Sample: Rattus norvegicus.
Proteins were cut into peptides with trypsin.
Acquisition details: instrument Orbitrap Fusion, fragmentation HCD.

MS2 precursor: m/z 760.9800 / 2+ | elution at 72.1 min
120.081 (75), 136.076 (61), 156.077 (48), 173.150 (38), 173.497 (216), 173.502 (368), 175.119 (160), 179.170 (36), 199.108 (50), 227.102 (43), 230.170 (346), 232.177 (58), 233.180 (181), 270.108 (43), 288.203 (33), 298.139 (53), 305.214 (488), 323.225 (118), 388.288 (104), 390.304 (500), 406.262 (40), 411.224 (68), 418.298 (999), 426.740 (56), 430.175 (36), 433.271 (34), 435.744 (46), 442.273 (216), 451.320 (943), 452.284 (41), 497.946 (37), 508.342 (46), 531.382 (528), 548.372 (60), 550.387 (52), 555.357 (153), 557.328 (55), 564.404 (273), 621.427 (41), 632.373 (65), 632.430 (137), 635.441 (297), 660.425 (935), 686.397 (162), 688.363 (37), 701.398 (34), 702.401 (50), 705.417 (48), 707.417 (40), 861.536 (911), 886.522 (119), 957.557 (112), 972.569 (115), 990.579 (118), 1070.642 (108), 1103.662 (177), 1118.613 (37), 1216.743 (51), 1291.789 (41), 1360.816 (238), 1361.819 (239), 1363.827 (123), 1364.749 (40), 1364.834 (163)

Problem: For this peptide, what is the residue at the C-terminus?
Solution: It is lysine (K).

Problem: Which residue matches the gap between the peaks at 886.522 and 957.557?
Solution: They sit 71.035 apart, and that matches alanine (A) (residue mass 71.037).

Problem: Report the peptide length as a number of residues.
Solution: Number of residues: 8.

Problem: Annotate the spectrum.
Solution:
ion	m/z
y1 +K[TMTpro]	451.32
y2 +L	564.40
y3 +A	635.44
y5 +PE	861.54
y6 +E	990.58
y7 +L	1103.66
b1 +[TMTpro]-I	418.30
b2 +L	531.38
b3 +E	660.43
b5 +PE	886.52
b6 +A	957.56
b7 +L	1070.64
y6-H2O	972.57
a1	390.30
a3	632.43
EP-CO internal	199.11
EP internal	227.10
PEA internal	298.14
PEAL internal	411.22
intact tag	305.21

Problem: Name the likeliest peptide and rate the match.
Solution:
1. [TMTpro]-ILEPEALK[TMTpro], probability 98%